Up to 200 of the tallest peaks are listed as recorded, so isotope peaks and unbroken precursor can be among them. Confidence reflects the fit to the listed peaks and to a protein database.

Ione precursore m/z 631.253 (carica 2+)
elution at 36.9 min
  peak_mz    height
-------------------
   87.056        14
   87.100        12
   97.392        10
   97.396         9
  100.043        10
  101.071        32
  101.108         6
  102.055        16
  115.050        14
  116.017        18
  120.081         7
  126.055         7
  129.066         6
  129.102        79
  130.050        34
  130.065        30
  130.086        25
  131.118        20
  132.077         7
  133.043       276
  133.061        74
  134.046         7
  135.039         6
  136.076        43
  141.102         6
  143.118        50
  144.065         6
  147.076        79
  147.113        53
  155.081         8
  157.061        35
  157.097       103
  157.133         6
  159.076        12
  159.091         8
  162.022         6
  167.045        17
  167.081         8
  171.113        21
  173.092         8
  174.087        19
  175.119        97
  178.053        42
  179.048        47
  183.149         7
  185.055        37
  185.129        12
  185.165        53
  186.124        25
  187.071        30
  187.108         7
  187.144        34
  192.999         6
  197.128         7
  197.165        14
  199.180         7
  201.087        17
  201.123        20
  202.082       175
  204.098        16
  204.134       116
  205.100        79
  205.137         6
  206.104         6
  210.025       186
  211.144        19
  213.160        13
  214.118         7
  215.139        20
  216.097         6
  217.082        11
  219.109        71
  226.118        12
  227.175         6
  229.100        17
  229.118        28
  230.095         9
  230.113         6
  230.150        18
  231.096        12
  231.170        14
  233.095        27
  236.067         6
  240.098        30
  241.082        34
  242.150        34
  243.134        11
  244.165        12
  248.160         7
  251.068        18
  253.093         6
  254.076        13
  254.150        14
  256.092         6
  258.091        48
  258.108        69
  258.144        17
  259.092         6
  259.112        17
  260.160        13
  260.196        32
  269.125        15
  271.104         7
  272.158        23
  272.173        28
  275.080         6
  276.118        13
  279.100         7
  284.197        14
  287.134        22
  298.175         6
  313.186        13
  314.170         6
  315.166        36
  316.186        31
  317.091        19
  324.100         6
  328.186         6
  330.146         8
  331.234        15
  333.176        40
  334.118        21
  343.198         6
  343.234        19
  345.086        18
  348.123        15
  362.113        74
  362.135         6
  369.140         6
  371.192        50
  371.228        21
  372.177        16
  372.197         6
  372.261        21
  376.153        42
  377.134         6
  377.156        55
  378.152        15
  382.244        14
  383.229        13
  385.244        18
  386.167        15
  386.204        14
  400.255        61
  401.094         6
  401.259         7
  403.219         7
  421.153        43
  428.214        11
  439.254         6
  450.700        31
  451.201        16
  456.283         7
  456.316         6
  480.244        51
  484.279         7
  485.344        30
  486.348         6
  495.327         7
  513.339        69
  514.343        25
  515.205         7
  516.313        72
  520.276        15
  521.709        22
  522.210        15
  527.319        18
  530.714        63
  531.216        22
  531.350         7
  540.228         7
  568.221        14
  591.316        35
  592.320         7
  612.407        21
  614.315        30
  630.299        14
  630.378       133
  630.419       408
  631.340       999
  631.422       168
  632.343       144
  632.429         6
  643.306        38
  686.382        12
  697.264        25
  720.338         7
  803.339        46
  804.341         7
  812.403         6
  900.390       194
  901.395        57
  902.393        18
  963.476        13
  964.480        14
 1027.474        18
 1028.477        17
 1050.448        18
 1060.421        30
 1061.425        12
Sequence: SNC(+57.02)PC(+57.02)YFEGK
Confidence: 99%
Molecular formula: C53H76N14O18S2 | Calculated monoisotopic mass: 1260.4903 Da | Explained intensity: 26% | Bond coverage: 8 of 9
What each peak is: 87.056 N immonium, 101.108 K immonium, 102.055 E immonium, 120.081 F immonium, 129.102 y1-H2O+, 130.086 y1-NH3+, 133.043 C(cam) immonium, 134.046 C(cam) immonium isotope, 136.076 Y immonium, 147.113 y1+, 174.087 a2+, 185.055 b2-NH3+, 186.124 y2-H2O+, 187.108 y2-NH3+, 202.082 b2+, 204.134 y2+, 205.137 y2+ isotope, 315.166 y3-H2O+, 333.176 y3+, 334.118 a3+, 345.086 b3-NH3+, 362.113 b3+, 421.153 int. PC(+57.02)Y, 450.700 y7++, 451.201 y7++ isotope, 480.244 y4+, 521.709 y8-H2O++, 522.210 y8-H2O++ isotope, 530.714 y8++, 531.216 y8++ isotope, 568.221 int. PC(+57.02)YF, 643.306 y5+, 697.264 int. PC(+57.02)YFE, 803.339 y6+, 804.341 y6+ isotope, 900.390 y7+, 901.395 y7+ isotope, 902.393 y7+ 2nd isotope, 1060.421 y8+, 1061.425 y8+ isotope

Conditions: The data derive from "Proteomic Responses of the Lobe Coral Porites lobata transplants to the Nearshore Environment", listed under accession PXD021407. The biological source of the sample is Porites lobata. Sample details: material: coral fragment; extract: host S9 post-mitochondrial protein fraction, tryptic digest. The peptides result from digestion with trypsin. MS instrument: Q Exactive | fragmentation: HCD.